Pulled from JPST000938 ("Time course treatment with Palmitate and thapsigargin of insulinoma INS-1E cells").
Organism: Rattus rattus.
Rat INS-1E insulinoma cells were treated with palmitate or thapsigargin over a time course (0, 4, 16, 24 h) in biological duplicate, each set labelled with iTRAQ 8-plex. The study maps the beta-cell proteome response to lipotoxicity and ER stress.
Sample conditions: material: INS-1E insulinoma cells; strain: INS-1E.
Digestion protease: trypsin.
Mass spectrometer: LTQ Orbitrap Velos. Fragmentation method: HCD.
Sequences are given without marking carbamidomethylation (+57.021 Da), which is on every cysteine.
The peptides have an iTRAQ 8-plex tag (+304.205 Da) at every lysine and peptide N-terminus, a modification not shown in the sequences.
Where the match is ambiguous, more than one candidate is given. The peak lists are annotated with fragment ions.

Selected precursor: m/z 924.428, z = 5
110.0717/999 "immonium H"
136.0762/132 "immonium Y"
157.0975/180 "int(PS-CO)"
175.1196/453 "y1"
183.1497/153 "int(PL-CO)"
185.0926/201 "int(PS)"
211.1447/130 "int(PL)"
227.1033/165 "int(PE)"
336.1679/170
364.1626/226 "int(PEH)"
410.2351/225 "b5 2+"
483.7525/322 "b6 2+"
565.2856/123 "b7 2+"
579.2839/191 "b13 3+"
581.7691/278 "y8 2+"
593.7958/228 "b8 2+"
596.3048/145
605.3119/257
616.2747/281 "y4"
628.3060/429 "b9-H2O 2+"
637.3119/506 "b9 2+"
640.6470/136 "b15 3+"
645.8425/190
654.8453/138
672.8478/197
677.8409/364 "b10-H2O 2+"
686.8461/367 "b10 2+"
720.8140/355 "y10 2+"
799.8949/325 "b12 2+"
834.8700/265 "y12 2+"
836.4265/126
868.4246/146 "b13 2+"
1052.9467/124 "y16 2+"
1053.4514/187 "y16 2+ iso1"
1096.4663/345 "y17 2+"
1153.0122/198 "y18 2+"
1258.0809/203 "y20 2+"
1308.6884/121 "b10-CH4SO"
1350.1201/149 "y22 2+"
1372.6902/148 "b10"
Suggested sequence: RSAAEM(ox)YGSVPEHPSPSPLLSSSFDLDYDFQRDYYDR - 99%
Modifications: oxidation on M6; Calculated mass: 4617.1337 Da; Cleavages seen: 18 of 36; From protein: Heterogeneous nuclear ribonucleoprotein C, isoform CRA_a (Hnrnpc, A6KEG3); Protein positions: 99-135; Order taken from the database: R1-E5, P11-E12, P14-S15, P16-S17, P18-L19, S22-D25, L26-D27, Y28-D29, F30-D33, Y34-D36